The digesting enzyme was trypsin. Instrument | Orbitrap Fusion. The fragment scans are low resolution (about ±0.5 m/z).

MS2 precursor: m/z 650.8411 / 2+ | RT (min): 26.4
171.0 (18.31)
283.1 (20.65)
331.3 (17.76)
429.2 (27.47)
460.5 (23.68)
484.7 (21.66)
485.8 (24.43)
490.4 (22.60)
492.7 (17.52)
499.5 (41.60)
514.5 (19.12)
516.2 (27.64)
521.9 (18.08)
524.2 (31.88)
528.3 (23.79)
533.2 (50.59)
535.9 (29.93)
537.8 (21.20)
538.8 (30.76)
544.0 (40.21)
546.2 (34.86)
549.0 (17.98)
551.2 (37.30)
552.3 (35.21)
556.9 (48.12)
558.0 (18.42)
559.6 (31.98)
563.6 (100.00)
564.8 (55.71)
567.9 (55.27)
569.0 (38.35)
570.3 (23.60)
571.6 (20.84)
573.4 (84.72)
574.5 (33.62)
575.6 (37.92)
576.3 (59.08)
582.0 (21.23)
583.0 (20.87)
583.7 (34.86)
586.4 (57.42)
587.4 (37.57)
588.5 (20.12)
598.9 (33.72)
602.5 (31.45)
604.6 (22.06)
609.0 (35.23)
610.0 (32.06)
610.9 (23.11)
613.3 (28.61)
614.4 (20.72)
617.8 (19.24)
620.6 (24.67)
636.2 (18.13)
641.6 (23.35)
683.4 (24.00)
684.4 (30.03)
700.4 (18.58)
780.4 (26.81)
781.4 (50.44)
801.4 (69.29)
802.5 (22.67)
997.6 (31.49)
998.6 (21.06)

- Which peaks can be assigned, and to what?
  331.3: y(3) | 516.2: y(5) | 613.3: y(6) | 700.4: y(7) | 801.4: y(8) | 997.6: y(10) | 499.5: y(10)²⁺ | 556.9: y(11)²⁺ | 683.4: y(7)-NH3 | 171.0: b(2)-H2O | 802.5: y(8) M+1 | 998.6: y(10) M+1

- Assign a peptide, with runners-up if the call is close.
  TSDPVTSPGKPSK
Conf.: 0.99